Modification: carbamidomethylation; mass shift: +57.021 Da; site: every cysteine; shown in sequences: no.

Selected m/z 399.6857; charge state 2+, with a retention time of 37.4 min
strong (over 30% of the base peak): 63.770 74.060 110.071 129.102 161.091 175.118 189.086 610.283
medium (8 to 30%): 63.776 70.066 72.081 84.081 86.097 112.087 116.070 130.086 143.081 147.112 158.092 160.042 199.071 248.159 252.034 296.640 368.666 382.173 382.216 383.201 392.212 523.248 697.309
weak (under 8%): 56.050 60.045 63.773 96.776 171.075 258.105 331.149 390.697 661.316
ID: TSSGSMTK 99%
Modified residues: none; Elemental formula: C30H55N9O14S; Monoisotopic mass: 797.3589 Da; Share of listed intensity explained: 51%; Observed mass: 797.357 Da
What each peak is: 147.11 (y1), 248.16 (y2), 523.25 (y5), 610.28 (y6), 697.31 (y7), 189.09 (b2), 129.10 (y1-H2O), 130.09 (y1-NH3), 296.64 (y6-H2O++), 171.08 (b2-H2O), 258.11 (b3-H2O), 74.06 (a1), 161.09 (a2), 60.05 (imm S), 84.08 (imm K-NH3)

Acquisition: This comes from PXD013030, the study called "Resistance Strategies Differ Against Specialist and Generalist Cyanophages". The proteins had been digested by trypsin. How were the spectra acquired? On Q Exactive, using HCD.